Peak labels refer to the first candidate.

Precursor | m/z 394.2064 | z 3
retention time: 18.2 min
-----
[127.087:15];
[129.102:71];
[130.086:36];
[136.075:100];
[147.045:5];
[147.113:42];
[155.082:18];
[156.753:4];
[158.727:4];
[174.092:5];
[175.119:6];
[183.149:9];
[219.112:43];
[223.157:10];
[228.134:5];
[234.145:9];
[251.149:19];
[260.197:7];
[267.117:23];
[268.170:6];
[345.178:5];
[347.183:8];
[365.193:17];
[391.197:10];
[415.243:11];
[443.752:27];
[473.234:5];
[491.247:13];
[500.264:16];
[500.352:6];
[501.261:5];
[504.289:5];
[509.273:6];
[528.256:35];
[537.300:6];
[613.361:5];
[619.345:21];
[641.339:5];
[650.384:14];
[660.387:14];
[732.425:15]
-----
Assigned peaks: 147.113 y1 +K | 234.145 y2 +S | 491.247 y4 +EQ | 619.345 y5 +K | 732.425 y6 +L | 415.243 y7²⁺ +P | 443.752 y8²⁺ +G | 509.273 y9²⁺ +M | 129.102 y1-H2O | 130.086 y1-NH3 | 345.178 y3-NH3 | 473.234 y4-H2O | 500.264 y9-H2O²⁺ | 267.117 a2 | 127.087 internal GP-CO | 155.082 internal GP | 136.075 Y immonium
Plausible peptides:
- YMGPLKEQSK - 0.99
Modified residues: none
Calculated mass: 1179.5958 Da
Precursor error: +1.3 ppm
Intensity explained: 63%
Bonds covered: 8 of 9
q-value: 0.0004
Observed mass: 1179.597 Da

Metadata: Sample conditions: organism: Plasmodium falciparum. Protease for the digest: trypsin. Fragmentation by HCD.